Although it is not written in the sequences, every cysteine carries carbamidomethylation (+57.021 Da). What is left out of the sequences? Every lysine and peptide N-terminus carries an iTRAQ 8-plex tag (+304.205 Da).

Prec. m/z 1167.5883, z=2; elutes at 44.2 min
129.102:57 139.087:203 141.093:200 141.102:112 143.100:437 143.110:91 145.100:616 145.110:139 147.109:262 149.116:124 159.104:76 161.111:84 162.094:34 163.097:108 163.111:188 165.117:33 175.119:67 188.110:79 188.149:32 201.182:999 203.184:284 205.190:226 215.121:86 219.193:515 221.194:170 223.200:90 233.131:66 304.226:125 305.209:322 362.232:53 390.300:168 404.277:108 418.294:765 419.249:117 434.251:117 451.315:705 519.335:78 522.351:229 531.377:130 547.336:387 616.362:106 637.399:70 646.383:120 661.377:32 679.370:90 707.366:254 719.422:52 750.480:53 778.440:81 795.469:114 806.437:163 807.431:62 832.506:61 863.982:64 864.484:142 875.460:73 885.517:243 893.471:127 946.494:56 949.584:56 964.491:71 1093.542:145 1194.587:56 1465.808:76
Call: IECVSAETTEDCIAK
Reliability: firm
Modified residues: only the fixed ones
Calculated mass: 2333.1704 Da
Error: -3.6 ppm
Share of listed intensity explained: 35%
Cleavages seen: 11 of 14
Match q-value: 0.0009
Species: Homo sapiens
Measured neutral mass: 2333.162 Da
Peaks accounted for:
129.102 57 ?
139.087 203 ?
141.093 200 ?
141.102 112 ?
143.100 437 ?
143.110 91 ?
145.100 616 ?
145.110 139 ?
147.109 262 ?
149.116 124 ?
159.104 76 ?
161.111 84 ?
162.094 34 ?
163.097 108 ?
163.111 188 ?
165.117 33 ?
175.119 67 ?
188.110 79 ?
188.149 32 ?
201.182 999 ?
203.184 284 ?
205.190 226 ?
215.121 86 ?
219.193 515 ?
221.194 170 ?
223.200 90 ?
233.131 66 ?
304.226 125 ?
305.209 322 intact tag
362.232 53 ?
390.300 168 a1+
404.277 108 ?
418.294 765 b1+
419.249 117 ?
434.251 117 ?
451.315 705 y1+
519.335 78 a2+
522.351 229 y2+
531.377 130 ?
547.336 387 b2+
616.362 106 ?
637.399 70 ?
646.383 120 ?
661.377 32 ?
679.370 90 a3+
707.366 254 b3+
719.422 52 ?
750.480 53 ?
778.440 81 y4-NH3+
795.469 114 y4+
806.437 163 b4+
807.431 62 ?
832.506 61 ?
863.982 64 ?
864.484 142 ?
875.460 73 b5-H2O+
885.517 243 ?
893.471 127 b5+
946.494 56 b6-H2O+
949.584 56 ?
964.491 71 b6+
1093.542 145 b7+
1194.587 56 b8+
1465.808 76 ?

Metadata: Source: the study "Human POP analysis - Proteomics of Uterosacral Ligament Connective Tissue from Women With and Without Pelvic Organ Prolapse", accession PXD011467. Sampled organism(s): Homo sapiens. Conditions of this sample: material: uterosacral ligament connective tissue. The proteins had been digested by trypsin. Acquisition instrument: Q Exactive.